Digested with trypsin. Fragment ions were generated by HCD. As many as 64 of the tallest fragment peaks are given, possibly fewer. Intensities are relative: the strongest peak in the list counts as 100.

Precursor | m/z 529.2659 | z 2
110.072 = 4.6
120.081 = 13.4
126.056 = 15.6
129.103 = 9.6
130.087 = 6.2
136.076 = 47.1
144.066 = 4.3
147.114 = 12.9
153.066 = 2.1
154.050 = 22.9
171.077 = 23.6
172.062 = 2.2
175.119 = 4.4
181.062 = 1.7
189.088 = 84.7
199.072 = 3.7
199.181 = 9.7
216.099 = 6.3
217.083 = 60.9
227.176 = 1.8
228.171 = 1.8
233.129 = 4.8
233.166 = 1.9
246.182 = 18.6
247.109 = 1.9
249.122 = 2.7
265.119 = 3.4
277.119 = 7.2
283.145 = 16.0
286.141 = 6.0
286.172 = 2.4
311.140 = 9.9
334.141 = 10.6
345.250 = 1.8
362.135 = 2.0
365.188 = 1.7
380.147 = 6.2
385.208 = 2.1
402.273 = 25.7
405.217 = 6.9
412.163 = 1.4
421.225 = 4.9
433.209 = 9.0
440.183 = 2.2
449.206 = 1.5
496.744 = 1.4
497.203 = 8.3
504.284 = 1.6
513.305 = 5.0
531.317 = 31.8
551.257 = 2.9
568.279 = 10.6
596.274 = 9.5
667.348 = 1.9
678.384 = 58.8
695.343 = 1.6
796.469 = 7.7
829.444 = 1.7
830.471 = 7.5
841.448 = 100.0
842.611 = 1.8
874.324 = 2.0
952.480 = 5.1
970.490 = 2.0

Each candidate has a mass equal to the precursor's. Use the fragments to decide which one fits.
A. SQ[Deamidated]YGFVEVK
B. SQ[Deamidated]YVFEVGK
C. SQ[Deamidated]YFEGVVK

Choose C, SQ[Deamidated]YFEGVVK. The b and y ions that match come to 8 for A, 7 for B and 11 for C.

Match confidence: 99%
Interpreted peaks:
120.081: Imm-F
129.103: y1-H2O
130.087: y1-NH3
136.076: Imm-Y
147.114: y1
189.088: a2
199.072: b2-H2O
217.083: b2
228.171: y2-H2O
246.182: y2
249.122: int. FE-CO
277.119: int. FE
283.145: int. YF-CO
286.141: int. EGV
311.140: int. YF
334.141: int. FEG
345.250: y3
362.135: b3-H2O
380.147: b3
385.208: int. EGVV
402.273: y4
421.225: y7++
433.209: int. FEGV
440.183: int. Q[Deamidated]YF
497.203: int. YFEG
513.305: y5-H2O
531.317: y5
678.384: y6
841.448: y7
952.480: y8-H2O
970.490: y8